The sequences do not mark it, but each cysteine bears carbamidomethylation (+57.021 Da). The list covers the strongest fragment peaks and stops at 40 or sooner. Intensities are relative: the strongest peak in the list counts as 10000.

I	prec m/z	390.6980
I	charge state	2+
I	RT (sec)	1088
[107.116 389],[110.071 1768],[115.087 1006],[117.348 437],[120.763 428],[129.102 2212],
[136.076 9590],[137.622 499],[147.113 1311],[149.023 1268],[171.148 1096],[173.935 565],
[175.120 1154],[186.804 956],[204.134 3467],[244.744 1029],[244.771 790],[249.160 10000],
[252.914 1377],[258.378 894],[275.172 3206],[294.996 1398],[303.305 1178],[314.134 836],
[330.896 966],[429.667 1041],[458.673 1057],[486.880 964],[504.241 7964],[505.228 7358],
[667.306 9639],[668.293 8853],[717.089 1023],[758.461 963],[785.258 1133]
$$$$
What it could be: {"LYDNAGK": 0.99}
Modified residues: none | Intensity explained: 54% | Measured neutral mass: 779.381 Da | Order not fixed by the main ion series: D3-N4
Peak labels: 249.160 [a2] | 667.306 [y6] | 136.076 [Imm-Y] | 504.241 [y5] | 204.134 [y2] | 275.172 [y3] | 129.102 [y1-H2O] | 147.113 [y1]

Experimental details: Experimental condition: run type: standard. The peptide ions were fragmented by HCD. Origin: chemical peptide synthesis.